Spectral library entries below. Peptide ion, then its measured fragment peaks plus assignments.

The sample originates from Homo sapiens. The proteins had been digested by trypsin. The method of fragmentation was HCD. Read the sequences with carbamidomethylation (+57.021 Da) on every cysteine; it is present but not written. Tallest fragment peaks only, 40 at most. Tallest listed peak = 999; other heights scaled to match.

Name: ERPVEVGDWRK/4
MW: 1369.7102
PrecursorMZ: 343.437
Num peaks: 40
102.056 384 a1
110.072 146
120.081 451
129.103 272 y1-H2O
130.087 146 y1-NH3
133.087 153
147.113 180 y1
163.076 193
169.104 126
169.134 149
175.120 222
183.114 417
196.653 196
196.659 429
201.124 299
217.988 168
218.638 677
237.124 127
245.151 295 y3++
268.141 678 b2-H2O
269.125 279 b2-NH3
275.126 126
283.176 999
286.152 468 b2
290.046 127
323.062 136
331.176 583 y5++
361.026 182
361.199 286
365.195 333 b3-H2O
380.710 282 y6++
421.257 209
436.226 354 y7-H2O++
436.268 263
464.263 505 b4-H2O
482.274 215 b4
489.295 773 y3
533.249 136
593.306 180 b5-H2O
661.344 625 y5
How sure: high